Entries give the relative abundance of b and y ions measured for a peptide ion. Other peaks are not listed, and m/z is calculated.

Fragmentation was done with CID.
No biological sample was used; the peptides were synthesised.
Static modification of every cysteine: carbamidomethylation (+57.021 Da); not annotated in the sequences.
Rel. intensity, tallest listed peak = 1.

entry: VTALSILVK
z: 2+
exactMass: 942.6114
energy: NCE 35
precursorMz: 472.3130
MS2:
* 147.113 -> 0.032 <y1>
* 201.123 -> 0.309 <b2>
* 246.181 -> 0.053 <y2>
* 272.160 -> 0.033 <b3>
* 280.194 -> 0.003 <y5^2+>
* 336.736 -> 0.010 <y6^2+>
* 359.265 -> 0.035 <y3>
* 372.255 -> 0.034 <y7^2+>
* 385.245 -> 0.098 <b4>
* 422.779 -> 0.054 <y8^2+>
* 472.277 -> 0.022 <b5>
* 472.349 -> 0.022 <y4>
* 559.381 -> 0.211 <y5>
* 585.361 -> 0.023 <b6>
* 672.465 -> 0.200 <y6>
* 698.445 -> 0.027 <b7>
* 743.503 -> 1.000 <y7>
* 797.513 -> 0.045 <b8>
* 844.550 -> 0.110 <y8>

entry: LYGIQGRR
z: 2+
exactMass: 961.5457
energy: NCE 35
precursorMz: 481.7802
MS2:
* 175.119 -> 0.681 <y1>
* 258.654 -> 0.080 <y4^2+>
* 277.155 -> 0.526 <b2>
* 315.196 -> 0.162 <y5^2+>
* 331.220 -> 0.150 <y2>
* 334.176 -> 0.759 <b3>
* 343.706 -> 0.809 <y6^2+>
* 388.242 -> 0.437 <y3>
* 425.238 -> 0.846 <y7^2+>
* 447.260 -> 0.223 <b4>
* 516.300 -> 0.365 <y4>
* 575.319 -> 0.099 <b5>
* 629.384 -> 0.052 <y5>
* 632.340 -> 0.040 <b6>
* 686.406 -> 0.490 <y6>
* 788.441 -> 1.000 <b7>
* 849.469 -> 0.066 <y7>

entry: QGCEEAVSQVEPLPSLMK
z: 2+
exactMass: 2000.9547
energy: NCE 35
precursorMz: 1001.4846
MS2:
* 346.118 -> 0.018 <b3>
* 391.237 -> 0.032 <y3>
* 475.161 -> 0.023 <b4>
* 478.269 -> 0.033 <y4>
* 507.289 -> 0.001 <y9^2+>
* 571.318 -> 0.009 <y10^2+>
* 575.322 -> 0.530 <y5>
* 604.203 -> 0.038 <b5>
* 675.240 -> 0.058 <b6>
* 688.406 -> 0.028 <y6>
* 764.408 -> 0.013 <y14^2+>
* 774.309 -> 0.217 <b7>
* 785.459 -> 0.843 <y7>
* 828.929 -> 0.015 <y15^2+>
* 861.341 -> 0.060 <b8>
* 914.502 -> 0.642 <y8>
* 937.455 -> 0.091 <y17^2+>
* 989.399 -> 0.067 <b9>
* 1013.570 -> 0.275 <y9>
* 1088.468 -> 0.214 <b10>
* 1141.629 -> 0.173 <y10>
* 1217.510 -> 0.267 <b11>
* 1228.661 -> 1.000 <y11>
* 1314.563 -> 0.012 <b12>
* 1327.729 -> 0.214 <y12>
* 1398.766 -> 0.143 <y13>
* 1427.647 -> 0.242 <b13>
* 1524.700 -> 0.005 <b14>
* 1527.809 -> 0.046 <y14>
* 1611.732 -> 0.020 <b15>
* 1656.851 -> 0.020 <y15>
* 1724.816 -> 0.025 <b16>
* 1816.882 -> 0.001 <y16>
* 1855.856 -> 0.027 <b17>
* 1873.903 -> 0.003 <y17>

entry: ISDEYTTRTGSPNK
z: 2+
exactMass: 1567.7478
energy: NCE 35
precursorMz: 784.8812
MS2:
* 261.156 -> 0.016 <y2>
* 316.150 -> 0.031 <b3>
* 358.208 -> 0.360 <y3>
* 380.209 -> 0.005 <y7^2+>
* 445.193 -> 0.124 <b4>
* 445.241 -> 0.124 <y4>
* 481.257 -> 0.031 <y9^2+>
* 502.262 -> 0.078 <y5>
* 534.254 -> 0.005 <b9^2+>
* 562.765 -> 0.241 <b10^2+>
* 562.788 -> 0.241 <y10^2+>
* 603.310 -> 0.380 <y6>
* 606.281 -> 0.021 <b11^2+>
* 608.256 -> 0.070 <b5>
* 627.310 -> 1.000 <y11^2+>
* 684.823 -> 0.405 <y12^2+>
* 709.304 -> 0.051 <b6>
* 711.828 -> 0.069 <b13^2+>
* 728.339 -> 0.538 <y13^2+>
* 759.411 -> 0.209 <y7>
* 810.352 -> 0.010 <b7>
* 860.458 -> 0.308 <y8>
* 961.506 -> 0.540 <y9>
* 966.453 -> 0.391 <b8>
* 1067.500 -> 0.178 <b9>
* 1124.522 -> 0.547 <b10>
* 1124.569 -> 0.547 <y10>
* 1211.554 -> 0.886 <b11>
* 1253.612 -> 0.067 <y11>
* 1308.607 -> 0.004 <b12>
* 1368.639 -> 0.078 <y12>
* 1422.650 -> 0.156 <b13>
* 1455.671 -> 0.034 <y13>

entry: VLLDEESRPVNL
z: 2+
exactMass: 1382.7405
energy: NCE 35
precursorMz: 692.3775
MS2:
* 213.160 -> 0.057 <b2>
* 246.145 -> 0.117 <y2>
* 326.244 -> 0.040 <b3>
* 343.203 -> 0.001 <y6^2+>
* 345.213 -> 0.008 <y3>
* 441.271 -> 0.060 <b4>
* 442.266 -> 0.752 <y4>
* 471.748 -> 0.016 <b8^2+>
* 472.246 -> 0.006 <y8^2+>
* 520.275 -> 0.045 <b9^2+>
* 529.759 -> 0.003 <y9^2+>
* 570.313 -> 0.124 <b5>
* 586.301 -> 0.227 <y10^2+>
* 598.367 -> 0.154 <y5>
* 642.843 -> 0.039 <y11^2+>
* 685.399 -> 0.187 <y6>
* 699.356 -> 0.013 <b6>
* 786.388 -> 0.055 <b7>
* 814.442 -> 0.151 <y7>
* 942.489 -> 1.000 <b8>
* 943.484 -> 0.438 <y8>
* 1039.542 -> 0.011 <b9>
* 1058.511 -> 0.201 <y9>
* 1138.610 -> 0.234 <b10>
* 1171.595 -> 0.194 <y10>
* 1252.653 -> 0.004 <b11>
* 1284.679 -> 0.004 <y11>

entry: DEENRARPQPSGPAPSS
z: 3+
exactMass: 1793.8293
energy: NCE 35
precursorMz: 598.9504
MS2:
* 193.082 -> 0.008 <y2>
* 245.077 -> 0.002 <b2>
* 290.135 -> 0.524 <y3>
* 358.154 -> 0.001 <b6^2+>
* 361.172 -> 0.002 <y4>
* 374.119 -> 0.001 <b3>
* 458.225 -> 0.007 <y5>
* 484.731 -> 0.002 <b8^2+>
* 488.162 -> 0.001 <b4>
* 515.246 -> 0.012 <y6>
* 540.775 -> 0.005 <y11^2+>
* 576.294 -> 0.007 <y12^2+>
* 602.278 -> 0.002 <y7>
* 640.803 -> 0.023 <b11^2+>
* 644.263 -> 0.002 <b5>
* 654.344 -> 0.004 <y13^2+>
* 669.313 -> 0.044 <b12^2+>
* 699.331 -> 0.015 <y8>
* 711.366 -> 0.005 <y14^2+>
* 715.301 -> 0.005 <b6>
* 717.840 -> 0.025 <b13^2+>
* 753.358 -> 1.000 <b14^2+>
* 775.887 -> 0.012 <y15^2+>
* 801.885 -> 0.007 <b15^2+>
* 840.408 -> 0.030 <y16^2+>
* 845.401 -> 0.175 <b16^2+>
* 871.402 -> 0.001 <b7>
* 924.442 -> 0.003 <y10>
* 968.454 -> 0.001 <b8>
* 1080.543 -> 0.001 <y11>
* 1096.513 -> 0.001 <b9>
* 1151.580 -> 0.001 <y12>
* 1193.566 -> 0.001 <b10>

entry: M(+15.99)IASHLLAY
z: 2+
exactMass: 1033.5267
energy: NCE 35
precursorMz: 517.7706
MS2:
* 182.081 -> 0.532 <y1>
* 253.118 -> 0.576 <y2>
* 261.127 -> 0.127 <b2>
* 332.164 -> 0.072 <b3>
* 335.173 -> 0.053 <b6^2+>
* 352.192 -> 0.004 <y6^2+>
* 366.202 -> 0.051 <y3>
* 387.711 -> 0.003 <y7^2+>
* 391.715 -> 0.199 <b7^2+>
* 419.196 -> 0.022 <b4>
* 427.234 -> 0.952 <b8^2+>
* 444.253 -> 0.006 <y8^2+>
* 479.286 -> 0.028 <y4>
* 556.255 -> 0.038 <b5>
* 616.345 -> 0.020 <y5>
* 669.339 -> 0.139 <b6>
* 703.377 -> 0.091 <y6>
* 774.414 -> 0.296 <y7>
* 782.423 -> 1.000 <b7>
* 853.460 -> 0.942 <b8>
* 887.499 -> 0.009 <y8>

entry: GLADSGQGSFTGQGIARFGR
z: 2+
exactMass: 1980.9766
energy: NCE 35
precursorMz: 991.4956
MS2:
* 357.177 -> 0.003 <b4>
* 379.209 -> 0.019 <y3>
* 444.209 -> 0.004 <b5>
* 501.230 -> 0.004 <b6>
* 535.310 -> 0.003 <y4>
* 605.328 -> 0.004 <y11^2+>
* 606.347 -> 0.007 <y5>
* 629.289 -> 0.004 <b7>
* 648.844 -> 0.008 <y12^2+>
* 677.355 -> 0.020 <y13^2+>
* 686.310 -> 0.004 <b8>
* 719.431 -> 0.002 <y6>
* 741.384 -> 0.010 <y14^2+>
* 769.895 -> 0.036 <y15^2+>
* 773.342 -> 0.004 <b9>
* 776.453 -> 0.010 <y7>
* 802.395 -> 0.003 <b17^2+>
* 813.411 -> 1.000 <y16^2+>
* 870.924 -> 0.017 <y17^2+>
* 875.929 -> 0.002 <b18^2+>
* 904.440 -> 0.008 <b19^2+>
* 904.511 -> 0.008 <y8>
* 906.443 -> 0.016 <y18^2+>
* 920.411 -> 0.006 <b10>
* 961.533 -> 0.018 <y9>
* 962.985 -> 0.013 <y19^2+>
* 1021.458 -> 0.004 <b11>
* 1062.580 -> 0.006 <y10>
* 1078.480 -> 0.002 <b12>
* 1206.539 -> 0.003 <b13>
* 1209.649 -> 0.007 <y11>
* 1263.560 -> 0.003 <b14>
* 1296.681 -> 0.001 <y12>
* 1353.702 -> 0.005 <y13>
* 1376.644 -> 0.002 <b15>
* 1447.681 -> 0.003 <b16>
* 1481.761 -> 0.002 <y14>
* 1538.782 -> 0.001 <y15>
* 1603.782 -> 0.007 <b17>
* 1625.814 -> 0.001 <y16>
* 1750.851 -> 0.001 <b18>
* 1807.872 -> 0.007 <b19>
* 1811.878 -> 0.001 <y18>

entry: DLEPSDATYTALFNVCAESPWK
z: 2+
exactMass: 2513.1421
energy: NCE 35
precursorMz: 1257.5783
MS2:
* 358.161 -> 0.002 <b3>
* 430.245 -> 0.176 <y3>
* 455.214 -> 0.019 <b4>
* 517.277 -> 0.370 <y4>
* 542.246 -> 0.022 <b5>
* 646.320 -> 0.100 <y5>
* 657.273 -> 0.042 <b6>
* 711.348 -> 0.026 <y12^2+>
* 717.357 -> 0.162 <y6>
* 728.310 -> 0.133 <b7>
* 829.357 -> 0.147 <b8>
* 843.403 -> 0.023 <y14^2+>
* 877.387 -> 0.720 <y7>
* 929.446 -> 0.018 <y16^2+>
* 976.456 -> 0.325 <y8>
* 992.421 -> 0.211 <b9>
* 1030.475 -> 0.025 <y18^2+>
* 1090.499 -> 1.000 <y9>
* 1093.468 -> 0.239 <b10>
* 1164.505 -> 0.224 <b11>
* 1200.065 -> 0.049 <y21^2+>
* 1237.567 -> 0.843 <y10>
* 1277.590 -> 0.152 <b12>
* 1350.651 -> 0.644 <y11>
* 1421.688 -> 0.422 <y12>
* 1424.658 -> 0.328 <b13>
* 1522.736 -> 0.523 <y13>
* 1538.701 -> 0.061 <b14>
* 1637.769 -> 0.142 <b15>
* 1685.799 -> 0.190 <y14>
* 1786.847 -> 0.085 <y15>
* 1797.800 -> 0.017 <b16>
* 1857.884 -> 0.037 <y16>
* 1868.837 -> 0.023 <b17>
* 1972.911 -> 0.013 <y17>
* 1997.880 -> 0.056 <b18>

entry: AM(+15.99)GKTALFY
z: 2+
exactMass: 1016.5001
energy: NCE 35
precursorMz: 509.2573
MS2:
* 182.081 -> 0.398 <y1>
* 219.080 -> 0.089 <b2>
* 253.126 -> 0.005 <b5^2+>
* 276.101 -> 0.012 <b3>
* 329.150 -> 0.669 <y2>
* 345.186 -> 0.029 <b7^2+>
* 418.720 -> 0.789 <b8^2+>
* 442.234 -> 0.051 <y3>
* 473.739 -> 0.098 <y8^2+>
* 513.271 -> 0.002 <y4>
* 576.281 -> 0.079 <b6>
* 614.318 -> 0.017 <y5>
* 689.365 -> 0.833 <b7>
* 742.413 -> 0.016 <y6>
* 799.435 -> 0.468 <y7>
* 836.433 -> 1.000 <b8>
* 946.470 -> 0.003 <y8>

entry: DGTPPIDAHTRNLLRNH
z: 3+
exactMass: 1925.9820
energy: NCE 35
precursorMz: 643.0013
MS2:
* 270.120 -> 0.001 <y2>
* 270.156 -> 0.001 <y4^2+>
* 274.103 -> 0.039 <b3>
* 371.156 -> 0.001 <b4>
* 383.720 -> 0.002 <y6^2+>
* 426.221 -> 0.003 <y3>
* 461.770 -> 0.004 <y7^2+>
* 468.209 -> 0.001 <b5>
* 512.294 -> 0.009 <y8^2+>
* 539.305 -> 0.010 <y4>
* 580.823 -> 0.021 <y9^2+>
* 581.286 -> 0.021 <b11^2+>
* 581.293 -> 0.021 <b6>
* 616.342 -> 0.049 <y10^2+>
* 638.307 -> 0.001 <b12^2+>
* 652.389 -> 0.003 <y5>
* 673.855 -> 0.023 <y11^2+>
* 694.849 -> 0.010 <b13^2+>
* 696.320 -> 0.007 <b7>
* 730.397 -> 0.015 <y12^2+>
* 751.392 -> 0.005 <b14^2+>
* 766.432 -> 0.006 <y6>
* 767.357 -> 0.009 <b8>
* 778.924 -> 0.105 <y13^2+>
* 827.450 -> 1.000 <y14^2+>
* 829.442 -> 0.020 <b15^2+>
* 877.974 -> 0.008 <y15^2+>
* 886.464 -> 0.018 <b16^2+>
* 904.416 -> 0.002 <b9>
* 922.533 -> 0.001 <y7>
* 1005.464 -> 0.001 <b10>
* 1023.581 -> 0.001 <y8>
* 1160.640 -> 0.001 <y9>
* 1231.677 -> 0.001 <y10>
* 1346.704 -> 0.001 <y11>
* 1388.692 -> 0.001 <b13>

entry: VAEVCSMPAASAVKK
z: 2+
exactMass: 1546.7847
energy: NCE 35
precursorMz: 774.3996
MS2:
* 275.208 -> 0.068 <y2>
* 300.155 -> 0.326 <b3>
* 374.276 -> 0.056 <y3>
* 386.240 -> 0.025 <y8^2+>
* 399.224 -> 0.171 <b4>
* 445.313 -> 0.089 <y4>
* 495.276 -> 0.023 <y10^2+>
* 532.345 -> 0.207 <y5>
* 559.254 -> 0.099 <b5>
* 575.291 -> 0.224 <y11^2+>
* 603.382 -> 0.197 <y6>
* 646.286 -> 0.109 <b6>
* 674.420 -> 0.106 <y7>
* 689.347 -> 0.461 <y13^2+>
* 701.347 -> 0.103 <b14^2+>
* 724.865 -> 0.230 <y14^2+>
* 777.327 -> 0.020 <b7>
* 874.380 -> 0.031 <b8>
* 902.513 -> 0.420 <y9>
* 945.417 -> 0.025 <b9>
* 989.545 -> 0.944 <y10>
* 1016.454 -> 0.052 <b10>
* 1103.486 -> 0.021 <b11>
* 1149.575 -> 1.000 <y11>
* 1174.523 -> 0.029 <b12>
* 1248.644 -> 0.178 <y12>
* 1273.592 -> 0.061 <b13>
* 1377.687 -> 0.032 <y13>
* 1401.687 -> 0.052 <b14>